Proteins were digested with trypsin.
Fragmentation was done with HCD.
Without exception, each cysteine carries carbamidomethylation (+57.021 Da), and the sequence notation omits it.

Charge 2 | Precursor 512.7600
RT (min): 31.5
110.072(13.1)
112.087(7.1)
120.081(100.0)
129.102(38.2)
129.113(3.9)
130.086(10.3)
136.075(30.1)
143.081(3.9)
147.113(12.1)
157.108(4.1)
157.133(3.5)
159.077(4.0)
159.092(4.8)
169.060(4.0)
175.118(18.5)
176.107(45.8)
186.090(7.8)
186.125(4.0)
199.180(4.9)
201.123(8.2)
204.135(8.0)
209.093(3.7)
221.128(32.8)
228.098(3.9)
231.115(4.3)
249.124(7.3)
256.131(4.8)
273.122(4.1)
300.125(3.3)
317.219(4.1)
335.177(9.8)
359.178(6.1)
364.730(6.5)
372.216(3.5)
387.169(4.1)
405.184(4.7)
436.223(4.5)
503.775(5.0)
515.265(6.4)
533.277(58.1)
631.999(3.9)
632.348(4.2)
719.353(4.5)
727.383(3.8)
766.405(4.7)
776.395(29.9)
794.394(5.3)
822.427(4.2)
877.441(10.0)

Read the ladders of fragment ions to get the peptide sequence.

Precursor at m/z 512.7600 and 2+, hence neutral mass 1023.505 Da.

y ladder from the C-terminus, baseline water + proton = 19.018:
y1 147.113: +128.095 = K
y3 335.177: +188.064 = maybe G + M, or S + T; order not shown
y4 436.223: +101.046 = T
y5 533.277: +97.054 = P
y6 632.348: +99.071 = V
y8 776.395: +144.047 = maybe G + S; order not shown
y9 877.441: +101.046 = T
Subtract the last y ion from the whole peptide (MH+): 147.07 = F

That gives FT{144.047}VPT{188.064}K; these steps do not settle the rest.

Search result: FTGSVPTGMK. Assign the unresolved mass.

GS weighs 144.053, for the gap of 144.047.
GM weighs 188.062, for the gap of 188.064.
Peptide mass: 1023.506 Da (calculated).

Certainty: very strong
Peak labels: 120.08: imm(F), 129.10: y1-18, 130.09: y1-17, 147.11: y1, 159.08: internal-TG, 221.13: a2, 231.12: b2-18, 249.12: b2, 256.13: internal-PTG, 335.18: y3, 387.17: internal-PTGM, 436.22: y4, 515.27: y5-18, 533.28: y5, 632.35: y6, 776.40: y8, 877.44: y9